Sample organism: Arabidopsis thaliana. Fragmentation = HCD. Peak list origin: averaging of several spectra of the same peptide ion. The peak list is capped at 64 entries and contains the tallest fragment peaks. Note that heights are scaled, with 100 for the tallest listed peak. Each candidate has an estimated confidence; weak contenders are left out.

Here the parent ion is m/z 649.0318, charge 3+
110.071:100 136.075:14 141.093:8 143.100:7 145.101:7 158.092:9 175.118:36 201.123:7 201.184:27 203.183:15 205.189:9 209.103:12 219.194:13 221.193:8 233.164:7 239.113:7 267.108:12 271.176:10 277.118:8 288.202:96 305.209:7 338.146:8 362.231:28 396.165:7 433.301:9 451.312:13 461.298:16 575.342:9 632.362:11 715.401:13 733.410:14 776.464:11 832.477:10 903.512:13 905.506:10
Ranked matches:
#1 [+304.2054]-GVNGTVAHEFIIDLR - 0.99
PTMs: an iTRAQ 8-plex tag on the N-terminus; Calculated monoisotopic mass: 1944.0736 Da; Residues whose order the peaks leave open: F10-D13
Ions assigned:
m/z 110.071: H immonium
m/z 158.092: y1-NH3
m/z 175.118: y1
m/z 201.123: internal TV
m/z 209.103: internal AH
m/z 239.113: internal HE-CO
m/z 267.108: internal HE
m/z 271.176: y2-NH3
m/z 277.118: internal EF
m/z 288.202: y2
m/z 305.209: whole tag
m/z 338.146: internal AHE
m/z 362.231: b1
m/z 433.301: a2
m/z 461.298: b2
m/z 575.342: b3
m/z 632.362: b4
m/z 733.410: b5
m/z 776.464: y6
m/z 832.477: b6
m/z 903.512: b7
m/z 905.506: y7